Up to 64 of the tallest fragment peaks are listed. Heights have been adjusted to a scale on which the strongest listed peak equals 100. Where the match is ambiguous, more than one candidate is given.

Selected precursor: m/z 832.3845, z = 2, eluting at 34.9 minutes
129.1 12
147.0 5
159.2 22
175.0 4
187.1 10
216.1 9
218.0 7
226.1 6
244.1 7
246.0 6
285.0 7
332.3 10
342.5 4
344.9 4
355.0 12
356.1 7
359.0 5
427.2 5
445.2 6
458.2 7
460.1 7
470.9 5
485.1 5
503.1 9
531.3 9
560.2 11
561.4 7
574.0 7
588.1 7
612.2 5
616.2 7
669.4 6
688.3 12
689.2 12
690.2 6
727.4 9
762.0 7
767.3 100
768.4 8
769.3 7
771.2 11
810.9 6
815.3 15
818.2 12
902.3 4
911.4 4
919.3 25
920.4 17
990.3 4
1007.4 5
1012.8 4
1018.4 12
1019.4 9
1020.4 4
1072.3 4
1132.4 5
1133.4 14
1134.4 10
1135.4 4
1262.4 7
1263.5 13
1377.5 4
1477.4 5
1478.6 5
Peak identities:
ion	m/z
y(1)-H2O	129.1
y(1)	147.0
b(2)	187.1
y(2)	218.0
y(4)	332.3
y(5)-H2O	427.2
y(5)	445.2
y(9)²⁺	460.1
a(5)	503.1
b(5)	531.3
y(6)	560.2
y(7)	689.2
y(7) isotope	690.2
y(8)	818.2
y(9)-NH3	902.3
y(9)	919.3
y(9) isotope	920.4
y(10)	1018.4
y(10) isotope	1019.4
y(11)	1133.4
y(11) isotope	1134.4
y(12)	1262.4
y(14)	1477.4
y(14) isotope	1478.6
Candidate sequences:
1. SVTNEDVTQ(+0.98)EDLGGAK, 0.95
Mods: deamidation on Q9
Molecular formula: C67H110N18O31
Calculated monoisotopic mass: 1662.7584 Da
Error: -2.4 ppm
Backbone bonds with an ion: 12 of 15
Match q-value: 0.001
Precursor neutral mass: 1662.754 Da
Order not fixed by the main ion series: S1-V2, T3-N4

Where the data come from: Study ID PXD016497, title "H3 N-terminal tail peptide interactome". Sample: Xenopus laevis. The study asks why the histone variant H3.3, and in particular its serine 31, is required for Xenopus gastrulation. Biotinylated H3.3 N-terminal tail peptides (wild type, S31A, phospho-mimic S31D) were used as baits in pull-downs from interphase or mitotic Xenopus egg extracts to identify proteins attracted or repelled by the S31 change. The sample: material: egg extract; extract: biotinylated H3.3 N-terminal tail peptide pull-down, streptavidin beads. Proteolysis was carried out with trypsin. Which instrument and fragmentation? Orbitrap Fusion and HCD. Fragment m/z values are accurate only to about 0.5.